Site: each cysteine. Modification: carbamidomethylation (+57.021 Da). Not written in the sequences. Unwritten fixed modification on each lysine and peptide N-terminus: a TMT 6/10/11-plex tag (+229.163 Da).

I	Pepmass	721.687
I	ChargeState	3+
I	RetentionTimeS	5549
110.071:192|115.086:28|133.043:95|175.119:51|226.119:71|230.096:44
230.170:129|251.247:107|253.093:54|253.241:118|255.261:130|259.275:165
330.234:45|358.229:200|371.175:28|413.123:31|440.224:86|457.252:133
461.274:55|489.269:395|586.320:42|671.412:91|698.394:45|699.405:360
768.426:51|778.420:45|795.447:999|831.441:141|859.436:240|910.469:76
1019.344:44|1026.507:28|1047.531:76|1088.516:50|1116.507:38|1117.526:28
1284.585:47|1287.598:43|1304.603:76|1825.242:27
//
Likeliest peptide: QMPLCPCHDPQLPANR
Reliability: confident, 99%
PTMs: only the fixed ones
Theoretical neutral mass: 2162.0386 Da
Cleavages seen: 11 of 15
From protein: Uncharacterized protein (MGAL_10B032242, A0A8B6H2U4)
Position in protein: 489-504
Annotation: 175.119: y1, 457.252: y4, 698.394: y6, 795.447: y7, 910.469: y8, 1047.531: y9, 1304.603: y11, 358.229: b1, 489.269: b2, 586.320: b3, 699.405: b4, 859.436: b5, 440.224: y4-NH3, 778.420: y7-NH3, 1287.598: y11-NH3, 330.234: a1, 461.274: a2, 671.412: a4, 831.441: a5, 226.119: internal PQ, 253.093: internal HD, 371.175: internal PLC, 413.123: internal CHD, 110.071: Imm-H, 133.043: Imm-C(cam), 230.170: cleaved tag

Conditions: Sample origin: Mytilus galloprovincialis. Experimental condition: run type: fraction series; material: gills; mixed conditions: control, solvent control (acetone) and TDCPP 10 µg/L at 7 and 28 days; extract: high pH reversed-phase peptide fraction; fraction: fraction 5. Protease: trypsin. These spectra were measured on LTQ Orbitrap Elite.